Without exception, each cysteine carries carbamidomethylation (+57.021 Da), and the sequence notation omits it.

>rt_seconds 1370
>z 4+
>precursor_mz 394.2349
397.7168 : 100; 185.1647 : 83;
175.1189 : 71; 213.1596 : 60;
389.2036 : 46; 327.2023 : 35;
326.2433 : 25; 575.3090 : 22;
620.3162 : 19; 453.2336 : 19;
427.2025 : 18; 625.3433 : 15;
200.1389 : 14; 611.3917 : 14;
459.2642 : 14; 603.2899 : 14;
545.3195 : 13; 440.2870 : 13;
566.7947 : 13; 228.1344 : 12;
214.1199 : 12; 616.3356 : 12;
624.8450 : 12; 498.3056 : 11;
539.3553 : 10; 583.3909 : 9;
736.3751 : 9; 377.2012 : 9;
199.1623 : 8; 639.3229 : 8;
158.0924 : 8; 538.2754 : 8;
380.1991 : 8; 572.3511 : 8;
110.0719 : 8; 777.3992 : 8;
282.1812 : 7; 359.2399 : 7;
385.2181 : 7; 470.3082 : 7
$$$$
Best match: none found
Neutral mass: 1572.910 Da

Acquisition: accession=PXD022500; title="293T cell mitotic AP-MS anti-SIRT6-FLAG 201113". Sample source (organism): Homo sapiens. The study asks how SIRT6 and the anaphase-promoting complex (APC/C) regulate each other during mitosis. HEK293T cells stably expressing FLAG-tagged SIRT6 or an empty vector were arrested in mitosis with paclitaxel, and anti-FLAG immunoprecipitates were analysed by affinity purification mass spectrometry to find SIRT6 interaction partners. Paclitaxel-arrested 293T cells lysed, anti-FLAG immunoprecipitation, SDS-PAGE, in-gel tryptic digestion; nano-LC C18 120 min gradient, Q Exactive HF-X DDA, ion trap CID MS/MS; Sequest HT/Proteome Discoverer and SAINT scoring. Experimental condition: strain: HEK293T; material: cells; treatment: paclitaxel (mitotic arrest); time: mitosis; medium: DMEM with 10% fetal bovine serum; extract: anti-FLAG immunoprecipitation, in-gel digest. Peptides were produced with trypsin as the protease. Fragment ions were generated by HCD.